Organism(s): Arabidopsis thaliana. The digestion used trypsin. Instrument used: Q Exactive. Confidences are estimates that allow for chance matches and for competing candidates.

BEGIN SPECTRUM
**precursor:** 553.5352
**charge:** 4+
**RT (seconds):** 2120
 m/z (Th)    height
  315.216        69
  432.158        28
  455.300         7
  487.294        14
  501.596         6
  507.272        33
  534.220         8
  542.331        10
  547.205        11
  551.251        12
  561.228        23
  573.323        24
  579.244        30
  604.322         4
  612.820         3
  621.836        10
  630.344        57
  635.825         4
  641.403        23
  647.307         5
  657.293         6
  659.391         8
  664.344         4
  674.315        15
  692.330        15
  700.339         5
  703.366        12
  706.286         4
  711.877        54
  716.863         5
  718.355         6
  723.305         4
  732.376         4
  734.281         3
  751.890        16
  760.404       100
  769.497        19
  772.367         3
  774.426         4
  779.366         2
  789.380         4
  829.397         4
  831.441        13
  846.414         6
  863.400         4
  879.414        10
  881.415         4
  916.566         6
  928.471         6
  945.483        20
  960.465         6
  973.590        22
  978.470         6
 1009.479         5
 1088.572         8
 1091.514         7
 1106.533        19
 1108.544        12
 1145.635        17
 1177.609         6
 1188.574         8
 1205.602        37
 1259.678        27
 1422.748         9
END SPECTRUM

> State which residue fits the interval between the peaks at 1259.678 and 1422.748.
The gap amounts to 163.070; the matching residue is tyrosine (Y) at residue mass 163.063.

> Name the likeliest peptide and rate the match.
1) TNTDFLPYNGDGFKVQVPAK (0.99)

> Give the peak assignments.
760.404  y14(2+)
630.344  y12(2+)
711.877  y13(2+)
507.272  y14(3+)
579.244  b5
1259.678  y12
573.323  y11(2+)
641.403  y6
561.228  b5-H2O
973.590  y9
769.497  y7
1145.635  y11
751.890  y14-NH3(2+)
674.315  b6-H2O
692.330  b6
487.294  y9(2+)
703.366  y13-NH3(2+)
551.251  a5
542.331  y5
621.836  y12-NH3(2+)
1422.748  y13
455.300  internal KVQV
916.566  y8
789.380  b7

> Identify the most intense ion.
The ion observed at m/z 760.404 is y14(2+). It represents the last 14 residues (PYNGDGFKVQVPAK), charge 2+.